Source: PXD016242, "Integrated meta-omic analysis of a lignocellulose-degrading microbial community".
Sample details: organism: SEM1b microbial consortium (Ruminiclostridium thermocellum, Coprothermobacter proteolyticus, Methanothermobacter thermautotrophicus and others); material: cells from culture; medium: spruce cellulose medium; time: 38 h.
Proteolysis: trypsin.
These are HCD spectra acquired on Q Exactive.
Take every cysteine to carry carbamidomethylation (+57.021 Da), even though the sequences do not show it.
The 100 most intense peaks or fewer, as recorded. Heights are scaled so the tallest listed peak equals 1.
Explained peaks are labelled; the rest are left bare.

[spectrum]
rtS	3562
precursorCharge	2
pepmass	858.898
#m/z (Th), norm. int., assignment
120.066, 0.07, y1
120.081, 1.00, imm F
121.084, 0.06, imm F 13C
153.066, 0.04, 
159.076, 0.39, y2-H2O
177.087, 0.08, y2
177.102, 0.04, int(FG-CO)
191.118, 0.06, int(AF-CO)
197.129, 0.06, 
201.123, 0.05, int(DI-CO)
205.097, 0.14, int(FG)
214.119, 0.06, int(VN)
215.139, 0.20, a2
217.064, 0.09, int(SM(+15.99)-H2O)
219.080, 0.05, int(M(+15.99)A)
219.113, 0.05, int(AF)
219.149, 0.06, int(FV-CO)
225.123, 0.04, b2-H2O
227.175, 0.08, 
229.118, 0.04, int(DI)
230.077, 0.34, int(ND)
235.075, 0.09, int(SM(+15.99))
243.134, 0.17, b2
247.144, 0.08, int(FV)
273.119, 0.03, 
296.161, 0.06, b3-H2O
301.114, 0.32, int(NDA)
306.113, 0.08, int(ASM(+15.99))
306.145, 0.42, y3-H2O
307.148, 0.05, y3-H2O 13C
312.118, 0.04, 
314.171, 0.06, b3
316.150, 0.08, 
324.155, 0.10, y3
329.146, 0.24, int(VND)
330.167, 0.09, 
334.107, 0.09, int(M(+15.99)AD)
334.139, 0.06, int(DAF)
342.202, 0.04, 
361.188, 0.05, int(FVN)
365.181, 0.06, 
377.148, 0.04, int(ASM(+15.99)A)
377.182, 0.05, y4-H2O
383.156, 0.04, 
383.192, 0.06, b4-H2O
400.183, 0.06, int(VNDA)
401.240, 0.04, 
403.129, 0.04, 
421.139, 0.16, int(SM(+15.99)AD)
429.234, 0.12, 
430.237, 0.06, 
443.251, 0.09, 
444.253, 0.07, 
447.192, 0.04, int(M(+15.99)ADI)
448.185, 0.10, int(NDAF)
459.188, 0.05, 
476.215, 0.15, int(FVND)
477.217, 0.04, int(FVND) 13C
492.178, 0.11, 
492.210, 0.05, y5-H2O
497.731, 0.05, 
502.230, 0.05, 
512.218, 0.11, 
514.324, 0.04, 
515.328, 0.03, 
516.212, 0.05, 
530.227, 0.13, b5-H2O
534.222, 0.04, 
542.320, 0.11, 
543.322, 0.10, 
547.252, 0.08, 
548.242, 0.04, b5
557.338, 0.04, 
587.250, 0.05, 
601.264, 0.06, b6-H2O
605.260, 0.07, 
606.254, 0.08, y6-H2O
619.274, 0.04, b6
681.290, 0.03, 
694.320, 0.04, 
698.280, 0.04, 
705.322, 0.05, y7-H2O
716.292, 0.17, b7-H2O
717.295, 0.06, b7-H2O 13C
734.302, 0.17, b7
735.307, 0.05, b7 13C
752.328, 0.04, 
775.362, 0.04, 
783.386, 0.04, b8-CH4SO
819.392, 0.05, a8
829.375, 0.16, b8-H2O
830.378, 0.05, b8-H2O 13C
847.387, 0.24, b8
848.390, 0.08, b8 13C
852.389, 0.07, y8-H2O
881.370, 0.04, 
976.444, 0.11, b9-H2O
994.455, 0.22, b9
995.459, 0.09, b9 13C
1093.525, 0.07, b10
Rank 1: ELASM(+15.99)ADIFVNDAFGT
P(correct): 99%
Mods: oxidation on M5 | Elemental formula: C75H113N17O27S | Theoretical neutral mass: 1715.7713 Da | Backbone bonds with an ion: 11 of 15 | Protein: Phosphoglycerate kinase (pgk, L7VTZ3) | Residues: 137-152 | Cleavage: one end was not made by the enzyme